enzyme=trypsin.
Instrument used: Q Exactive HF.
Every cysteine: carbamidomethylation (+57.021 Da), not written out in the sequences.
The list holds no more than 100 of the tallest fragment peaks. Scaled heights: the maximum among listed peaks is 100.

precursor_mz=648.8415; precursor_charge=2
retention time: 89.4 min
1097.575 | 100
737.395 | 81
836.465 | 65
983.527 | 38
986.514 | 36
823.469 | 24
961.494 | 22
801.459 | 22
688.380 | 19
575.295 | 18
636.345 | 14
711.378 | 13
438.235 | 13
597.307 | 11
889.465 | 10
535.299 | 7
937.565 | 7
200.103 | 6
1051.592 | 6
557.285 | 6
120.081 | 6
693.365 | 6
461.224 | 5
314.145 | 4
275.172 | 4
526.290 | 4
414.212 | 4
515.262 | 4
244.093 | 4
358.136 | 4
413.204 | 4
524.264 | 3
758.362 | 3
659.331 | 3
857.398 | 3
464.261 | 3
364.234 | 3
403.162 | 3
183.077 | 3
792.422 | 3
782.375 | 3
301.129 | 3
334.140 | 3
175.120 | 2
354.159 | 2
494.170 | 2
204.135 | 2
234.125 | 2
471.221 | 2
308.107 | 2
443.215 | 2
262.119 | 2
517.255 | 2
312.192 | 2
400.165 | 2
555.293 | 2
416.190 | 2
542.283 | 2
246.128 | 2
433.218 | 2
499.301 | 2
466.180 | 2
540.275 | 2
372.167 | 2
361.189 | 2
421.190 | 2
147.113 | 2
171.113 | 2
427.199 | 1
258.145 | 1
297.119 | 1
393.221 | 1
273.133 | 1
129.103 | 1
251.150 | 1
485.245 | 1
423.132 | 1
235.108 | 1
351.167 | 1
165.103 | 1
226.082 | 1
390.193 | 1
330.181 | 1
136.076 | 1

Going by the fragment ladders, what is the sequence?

Taking the precursor at m/z 648.8415 with its charge of 2+, we get a neutral mass of 1295.668 Da.

y-ion series, C-terminus onward, starting at 19.018 (water plus a proton):
y1 175.120: +156.102 = R
y3 393.221: +218.101 = a gap (could be A + F, in either order)
y4 464.261: +71.040 = A
y5 535.299: +71.038 = A
y6 636.345: +101.046 = T
y7 737.395: +101.050 = T
y8 836.465: +99.070 = V
y9 983.527: +147.062 = F
y10 1097.575: +114.048 = N
Remaining mass between the last y ion and MH+: 199.10 = a gap (could be A + Q, in either order)

b ladder, read from the N-terminal end, beginning with a proton (1.007):
b2 200.103: +199.096 = a gap (could be A + Q, in either order)
b3 314.145: +114.042 = N

These singly charged ions give only part of the sequence: [199.096]NFVTTAA[218.101]R.

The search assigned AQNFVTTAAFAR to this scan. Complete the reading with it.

Gap 199.096 -> AQ (199.096)
Gap 218.101 -> FA (218.106)
The peptide's calculated mass is 1295.662 Da.

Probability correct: 99%
Peaks accounted for: y10 at 1097.575, y7 at 737.395, y8 at 836.465, y9 at 983.527, y6 at 636.345, y5 at 535.299, b2 at 200.103, Imm-F at 120.081, b3 at 314.145, y4 at 464.261, b2-NH3 at 183.077, y1 at 175.120, internal NF-CO at 234.125, internal NF at 262.119, internal NFV at 361.189, b3-NH3 at 297.119, y3 at 393.221